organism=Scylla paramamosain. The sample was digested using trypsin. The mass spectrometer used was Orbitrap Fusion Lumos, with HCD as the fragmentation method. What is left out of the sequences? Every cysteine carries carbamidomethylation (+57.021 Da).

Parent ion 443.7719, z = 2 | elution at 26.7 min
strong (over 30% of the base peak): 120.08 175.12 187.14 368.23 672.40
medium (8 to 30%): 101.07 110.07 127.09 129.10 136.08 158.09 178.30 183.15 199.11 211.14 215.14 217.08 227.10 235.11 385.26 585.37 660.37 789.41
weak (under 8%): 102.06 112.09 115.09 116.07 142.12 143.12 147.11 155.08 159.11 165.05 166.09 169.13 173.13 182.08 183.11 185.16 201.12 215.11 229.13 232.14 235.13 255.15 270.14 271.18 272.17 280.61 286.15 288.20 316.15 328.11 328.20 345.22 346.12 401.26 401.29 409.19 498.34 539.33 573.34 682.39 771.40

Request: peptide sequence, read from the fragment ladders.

Given a precursor m/z of 443.7719 and a charge of 2+, the neutral mass equals 885.529 Da.

y series (read from the C-terminus; start 19.018, water plus a proton):
y1 175.12: +156.10 = R
y2 288.20: +113.08 = L/I
y3 385.26: +97.06 = P
y4 498.34: +113.08 = L/I
y5 585.37: +87.03 = S
y6 672.40: +87.03 = S
MH+ exceeds the last y ion by 214.14, corresponding to maybe L/I + T; order not shown

Partial sequence: (214.14 Da)SSLPLR. L = Leu or Ile.

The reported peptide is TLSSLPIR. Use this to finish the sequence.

- TL: calculated 214.132, observed 214.14
Its calculated mass is 885.528 Da, and the precursor gives 885.529.

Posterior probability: 99%
Fragment assignments:
175.12	y_1
288.20	y_2
385.26	y_3
498.34	y_4
585.37	y_5
672.40	y_6
215.14	b_2
158.09	y_1-NH3
271.18	y_2-NH3
368.23	y_3-NH3
187.14	a_2
173.13	internal-LS-CO
183.11	internal-LS-H2O
183.15	internal-LP-CO
201.12	internal-LS
211.14	internal-LP
112.09	Imm-R-NH3